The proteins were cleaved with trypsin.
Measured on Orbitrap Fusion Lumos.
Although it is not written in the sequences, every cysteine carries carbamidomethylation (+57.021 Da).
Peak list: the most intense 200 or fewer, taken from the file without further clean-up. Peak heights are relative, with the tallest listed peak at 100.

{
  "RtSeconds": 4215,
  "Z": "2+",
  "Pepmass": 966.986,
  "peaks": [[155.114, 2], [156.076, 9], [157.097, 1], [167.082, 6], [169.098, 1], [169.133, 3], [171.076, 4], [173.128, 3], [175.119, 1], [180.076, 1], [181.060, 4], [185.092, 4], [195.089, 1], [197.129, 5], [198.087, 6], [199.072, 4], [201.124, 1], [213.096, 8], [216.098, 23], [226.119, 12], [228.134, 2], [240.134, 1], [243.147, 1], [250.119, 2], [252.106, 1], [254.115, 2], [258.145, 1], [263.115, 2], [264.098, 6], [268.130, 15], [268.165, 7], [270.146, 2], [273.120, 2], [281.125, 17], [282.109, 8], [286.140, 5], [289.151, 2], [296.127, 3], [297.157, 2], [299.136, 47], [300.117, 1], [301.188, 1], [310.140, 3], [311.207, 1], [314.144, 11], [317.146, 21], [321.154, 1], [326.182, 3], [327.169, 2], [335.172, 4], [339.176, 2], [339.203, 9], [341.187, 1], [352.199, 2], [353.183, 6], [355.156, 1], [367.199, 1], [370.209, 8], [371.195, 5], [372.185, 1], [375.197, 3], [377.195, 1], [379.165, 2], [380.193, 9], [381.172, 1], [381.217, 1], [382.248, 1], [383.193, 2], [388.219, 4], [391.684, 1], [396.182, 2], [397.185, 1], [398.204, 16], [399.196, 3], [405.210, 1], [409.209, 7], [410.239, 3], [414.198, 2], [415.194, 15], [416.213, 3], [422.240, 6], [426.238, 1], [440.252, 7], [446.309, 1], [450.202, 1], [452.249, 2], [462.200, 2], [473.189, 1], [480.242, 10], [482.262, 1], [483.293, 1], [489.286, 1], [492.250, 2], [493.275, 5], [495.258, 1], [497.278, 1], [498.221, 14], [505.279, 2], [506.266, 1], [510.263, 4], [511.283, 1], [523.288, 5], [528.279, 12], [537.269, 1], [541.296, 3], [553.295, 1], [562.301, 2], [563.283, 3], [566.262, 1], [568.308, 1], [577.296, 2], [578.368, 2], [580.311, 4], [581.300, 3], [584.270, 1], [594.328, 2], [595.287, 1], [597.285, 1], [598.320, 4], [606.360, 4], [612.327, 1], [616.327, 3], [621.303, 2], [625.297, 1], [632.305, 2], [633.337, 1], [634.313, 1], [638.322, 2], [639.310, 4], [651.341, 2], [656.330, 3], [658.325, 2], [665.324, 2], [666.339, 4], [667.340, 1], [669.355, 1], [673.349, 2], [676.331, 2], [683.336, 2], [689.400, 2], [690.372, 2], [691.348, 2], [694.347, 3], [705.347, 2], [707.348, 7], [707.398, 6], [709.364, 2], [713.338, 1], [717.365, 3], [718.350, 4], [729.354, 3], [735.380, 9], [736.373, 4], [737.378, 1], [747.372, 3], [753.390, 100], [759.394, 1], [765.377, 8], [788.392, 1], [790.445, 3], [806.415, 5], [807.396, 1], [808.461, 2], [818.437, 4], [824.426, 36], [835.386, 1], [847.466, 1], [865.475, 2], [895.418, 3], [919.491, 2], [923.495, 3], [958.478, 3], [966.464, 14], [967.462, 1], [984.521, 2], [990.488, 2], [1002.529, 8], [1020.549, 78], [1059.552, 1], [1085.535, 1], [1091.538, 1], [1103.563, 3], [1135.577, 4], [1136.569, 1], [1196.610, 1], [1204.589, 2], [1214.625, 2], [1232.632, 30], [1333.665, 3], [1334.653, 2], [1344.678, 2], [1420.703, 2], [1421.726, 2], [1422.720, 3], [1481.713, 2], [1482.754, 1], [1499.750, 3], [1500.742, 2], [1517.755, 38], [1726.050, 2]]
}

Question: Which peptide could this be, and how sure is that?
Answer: QSTVPSTPDPVAPQLTTGH [0.90]; alternatively SQTVPSTPDPVAPQLTTGH [0.10]

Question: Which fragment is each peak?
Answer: 753.390 [y(7)]; 1020.549 [y(10)]; 299.136 [b(3)-H2O]; 1517.755 [y(15)]; 824.426 [y(8)]; 1232.632 [y(12)]; 216.098 [b(2)]; 317.146 [b(3)]; 398.204 [b(4)-H2O]; 415.194 [y(4)]; 268.130 [internal-PST-H2O]; 498.221 [internal-PSTPD]; 226.119 [internal-PQ]; 528.279 [y(5)]; 314.144 [y(3)]; 480.242 [internal-PDPVA]; 339.203 [internal-PQL]; 735.380 [y(7)-H2O]; 156.076 [y(1)]; 1002.529 [y(10)-H2O]; 213.096 [y(2)]; 409.209 [internal-PDPV]; 440.252 [internal-PQLT]; 268.165 [internal-PVA]; 198.087 [b(2)-H2O]; 167.082 [internal-PS-H2O]; 493.275 [internal-PVAPQ]; 286.140 [internal-PST]; 806.415 [y(8)-H2O]; 197.129 [internal-VP]; 185.092 [internal-PS]; 606.360 [internal-PVAPQL]; 1135.577 [y(11)]; 510.263 [y(5)-H2O]; 199.072 [b(2)-NH3]; 388.219 [a(4)]; 598.320 [internal-PQLTTG]; 639.310 [y(6)-NH3]; 1499.750 [y(15)-H2O]; 416.213 [b(4)]; 1333.665 [y(13)]; 656.330 [y(6)]; 958.478 [parent-NH3 2+]; 310.140 [internal-PDP]; 173.128 [internal-TV-CO]; 169.133 [internal-VP-CO]; 410.239 [internal-APQL]; 541.296 [internal-PQLTT]; 895.418 [b(9)-H2O]; 923.495 [y(9)]; 1420.703 [y(14)]; 1500.742 [y(15)-H2O iso1]; 297.157 [internal-APQ]; 1214.625 [y(12)-H2O]; 638.322 [y(6)-H2O]; 289.151 [a(3)]; 683.336 [b(7)-H2O]; 383.193 [internal-PSTP]; 577.296 [internal-PDPVAP]; 1091.538 [b(11)-H2O]; 807.396 [y(8)-NH3]; 201.124 [internal-TV]; 157.097 [internal-PS-CO]; 759.394 [y(15) 2+]; 397.185 [y(4)-H2O]; 169.098 [internal-AP]; 495.258 [b(5)-H2O]; 195.089 [y(2)-H2O]; 300.117 [b(3)-NH3]

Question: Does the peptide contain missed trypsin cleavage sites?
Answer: No missed cleavages.

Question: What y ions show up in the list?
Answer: y1, y2, y3, y4, y5, y6, y7, y8, y9, y10, y11, y12, y13, y14 and y15.